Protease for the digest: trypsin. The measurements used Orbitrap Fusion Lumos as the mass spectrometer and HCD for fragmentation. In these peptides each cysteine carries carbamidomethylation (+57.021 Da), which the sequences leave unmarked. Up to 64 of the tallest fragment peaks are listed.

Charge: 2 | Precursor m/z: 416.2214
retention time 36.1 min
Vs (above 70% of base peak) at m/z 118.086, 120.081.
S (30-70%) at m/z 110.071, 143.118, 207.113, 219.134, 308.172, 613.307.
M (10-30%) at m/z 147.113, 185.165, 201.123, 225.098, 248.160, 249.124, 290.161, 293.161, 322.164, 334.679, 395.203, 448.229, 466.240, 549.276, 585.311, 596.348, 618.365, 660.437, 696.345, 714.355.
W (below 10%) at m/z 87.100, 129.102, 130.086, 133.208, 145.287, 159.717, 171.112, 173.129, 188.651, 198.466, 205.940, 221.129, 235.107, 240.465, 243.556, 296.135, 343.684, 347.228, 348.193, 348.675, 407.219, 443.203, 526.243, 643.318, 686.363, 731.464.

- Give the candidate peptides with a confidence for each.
  GLHSAFTV (99%)

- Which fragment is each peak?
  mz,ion
110.07,Imm-H
118.09,y1
120.08,Imm-F
143.12,a2
171.11,b2
201.12,y2-H2O
219.13,y2
221.13,int. FT-CO
225.10,int. HS
249.12,int. FT
290.16,b3-H2O
296.14,int. HSA
308.17,b3
322.16,y6-H2O++
348.19,y3-H2O
348.68,b7-H2O++
395.20,b4
407.22,precursor-H2O++
443.20,int. HSAF
448.23,b5-H2O
466.24,b5
585.31,a6
613.31,b6
643.32,y6-H2O
686.36,a7
696.35,b7-H2O
714.36,b7

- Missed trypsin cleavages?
  Zero missed sites.